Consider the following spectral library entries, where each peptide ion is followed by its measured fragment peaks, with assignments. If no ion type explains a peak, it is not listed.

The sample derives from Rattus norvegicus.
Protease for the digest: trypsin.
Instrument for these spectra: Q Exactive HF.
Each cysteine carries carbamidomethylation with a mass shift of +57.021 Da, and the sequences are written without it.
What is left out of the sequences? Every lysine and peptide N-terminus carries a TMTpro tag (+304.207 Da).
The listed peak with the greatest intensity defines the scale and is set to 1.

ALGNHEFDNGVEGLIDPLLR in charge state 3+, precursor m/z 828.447
<pre>
mass=110.071;height=0.42 [immonium H],
mass=120.081;height=0.06 [immonium F],
mass=175.119;height=0.11 [y1+],
mass=183.149;height=0.02 [int(PL-CO)],
mass=211.144;height=0.02 [int(PL)],
mass=267.109;height=0.02 [int(HE)],
mass=271.177;height=0.02 [y2-NH3+],
mass=288.203;height=0.02 [y2+],
mass=305.214;height=0.05 [whole tag],
mass=348.257;height=0.04 [a1+],
mass=376.251;height=0.05 [b1+],
mass=481.313;height=0.06 [y4-NH3+],
mass=489.336;height=0.05 [b2+],
mass=498.340;height=1.00 [y4+],
mass=529.205;height=0.02 [int(HEFD)],
mass=546.357;height=0.05 [b3+],
mass=613.369;height=0.05 [y5+],
mass=632.406;height=0.04 [a4+],
mass=660.400;height=0.45 [b4+],
mass=671.328;height=0.02 [b10-H2O++],
mass=726.451;height=0.04 [y6+],
mass=769.464;height=0.18 [a5+],
mass=780.431;height=0.03 [b5-NH3+],
mass=797.459;height=0.28 [b5+],
mass=839.535;height=0.03 [y7+],
mass=896.556;height=0.19 [y8+],
mass=898.506;height=0.10 [a6+],
mass=909.475;height=0.04 [b6-NH3+],
mass=926.501;height=0.39 [b6+],
mass=993.491;height=0.04 [b16++],
mass=1007.589;height=0.04 [y9-H2O+],
mass=1025.599;height=0.24 [y9+],
mass=1045.574;height=0.02 [a7+],
mass=1073.570;height=0.09 [b7+],
mass=1124.668;height=0.06 [y10+],
mass=1171.572;height=0.03 [b8-NH3+],
mass=1181.689;height=0.11 [y11+],
mass=1188.597;height=0.19 [b8+],
mass=1274.643;height=0.03 [a9+],
mass=1278.707;height=0.02 [y12-NH3+],
mass=1285.615;height=0.02 [b9-NH3+],
mass=1295.732;height=0.12 [y12+],
mass=1302.640;height=0.11 [b9+],
mass=1331.666;height=0.02 [a10+],
mass=1342.637;height=0.08 [b10-NH3+],
mass=1359.660;height=0.31 [b10+],
mass=1393.734;height=0.02 [y13-NH3+],
mass=1410.759;height=0.10 [y13+],
mass=1430.735;height=0.08 [a11+],
mass=1441.704;height=0.03 [b11-NH3+],
mass=1458.731;height=0.07 [b11+],
mass=1540.806;height=0.03 [y14-NH3+],
mass=1557.828;height=0.11 [y14+],
mass=1570.746;height=0.03 [b12-NH3+],
mass=1587.773;height=0.06 [b12+],
mass=1627.769;height=0.05 [b13-NH3+],
mass=1644.791;height=0.07 [b13+],
mass=1668.850;height=0.02 [y15-H2O+],
mass=1686.871;height=0.04 [y15+],
mass=1729.879;height=0.01 [a14+],
mass=1757.882;height=0.02 [b14+],
mass=1967.963;height=0.02 [b16-H2O+]
</pre>
How sure: very high, 99%